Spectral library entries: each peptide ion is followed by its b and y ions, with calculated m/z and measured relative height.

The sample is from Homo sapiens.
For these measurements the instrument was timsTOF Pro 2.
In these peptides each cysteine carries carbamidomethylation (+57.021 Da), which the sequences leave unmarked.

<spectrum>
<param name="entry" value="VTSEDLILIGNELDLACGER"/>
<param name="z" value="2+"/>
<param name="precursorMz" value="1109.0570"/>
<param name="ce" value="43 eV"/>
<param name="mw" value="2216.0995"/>
<peak_mz>361.183 521.214 592.251 645.309 705.335 758.393 820.362 871.477 984.561 1041.583 1233.553 1284.668 1459.721</peak_mz>
<int>72 100 47 55 18 17 28 73 27 22 37 23 44</int>
<label>"y3" "y4" "y5" "b6" "y6" "b7" "y7" "b8" "b9" "b10" "y11" "b12" "y13"</label>
</spectrum>

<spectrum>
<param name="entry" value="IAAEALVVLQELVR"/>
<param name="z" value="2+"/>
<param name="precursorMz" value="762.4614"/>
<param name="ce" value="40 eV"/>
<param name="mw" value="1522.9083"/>
<peak_mz>385.208 456.245 569.329 644.373 668.398 757.457 767.466 856.525 955.594 1068.678 1139.715 1339.794</peak_mz>
<int>63 57 15 100 24 69 71 77 27 82 75 56</int>
<label>"b4" "b5" "b6" "y5" "b7" "y6" "b8" "y7" "y8" "y9" "y10" "y12"</label>
</spectrum>

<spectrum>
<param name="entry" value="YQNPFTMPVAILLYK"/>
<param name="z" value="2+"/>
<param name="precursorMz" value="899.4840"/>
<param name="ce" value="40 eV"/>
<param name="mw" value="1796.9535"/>
<peak_mz>292.129 310.176 406.172 536.344 650.293 720.465 882.381 916.587 1047.627 1148.675 1392.796</peak_mz>
<int>100 73 84 43 55 35 29 47 68 42 67</int>
<label>"b2" "y2" "b3" "y4" "b5" "y6" "b7" "y8" "y9" "y10" "y12"</label>
</spectrum>

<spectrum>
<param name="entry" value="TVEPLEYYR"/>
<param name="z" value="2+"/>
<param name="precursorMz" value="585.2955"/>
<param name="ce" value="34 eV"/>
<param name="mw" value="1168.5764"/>
<peak_mz>330.166 338.182 501.246 630.288 743.372 840.425 969.468 1068.536</peak_mz>
<int>39 39 69 64 50 100 63 20</int>
<label>"b3" "y2" "y3" "y4" "y5" "y6" "y7" "y8"</label>
</spectrum>

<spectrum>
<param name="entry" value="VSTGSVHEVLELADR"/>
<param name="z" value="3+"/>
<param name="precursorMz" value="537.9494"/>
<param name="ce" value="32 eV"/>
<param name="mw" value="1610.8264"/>
<peak_mz>361.183 432.209 474.267 541.285 603.310 634.336 662.846 668.336 713.370 716.394 756.886 797.379 815.462 944.505 1081.564 1251.658 1324.686</peak_mz>
<int>100 33 38 66 42 47 43 35 51 37 6 36 45 44 15 6 19</int>
<label>"y3" "b5" "y4" "y9^2" "y5" "y11^2" "y12^2" "b7" "y13^2" "y6" "y14^2" "b8" "y7" "y8" "y9" "b12" "y12"</label>
</spectrum>

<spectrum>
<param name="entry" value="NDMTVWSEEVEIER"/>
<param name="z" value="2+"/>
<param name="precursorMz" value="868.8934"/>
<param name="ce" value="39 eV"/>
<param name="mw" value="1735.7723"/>
<peak_mz>361.118 417.246 462.165 546.288 561.234 747.313 774.399 834.345 903.442 1176.553 1275.622 1320.541 1376.669</peak_mz>
<int>54 86 100 79 48 48 45 24 35 38 57 63 71</int>
<label>"b3" "y3" "b4" "y4" "b5" "b6" "y6" "b7" "y7" "y9" "y10" "b11" "y11"</label>
</spectrum>

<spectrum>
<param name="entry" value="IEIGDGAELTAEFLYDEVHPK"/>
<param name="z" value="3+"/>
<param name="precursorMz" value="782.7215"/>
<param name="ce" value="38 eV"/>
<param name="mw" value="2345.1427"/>
<peak_mz>243.134 356.218 381.224 413.239 480.293 585.288 609.336 656.325 724.362 724.856 785.368 881.438 887.426 898.452 967.463 995.973 1000.510 1052.515 1117.037 1147.578 1199.579 1276.621 1347.658 1561.790</peak_mz>
<int>67 52 41 40 48 37 81 47 69 61 31 84 100 41 50 48 56 45 89 34 60 54 41 54</int>
<label>"b2" "b3" "y3" "b4" "y4" "b6" "y5" "b7" "y6" "y12^2" "b8" "y15^2" "y7" "b9" "y17^2" "y18^2" "y8" "y19^2" "y20^2" "y9" "b12" "y10" "y11" "y13"</label>
</spectrum>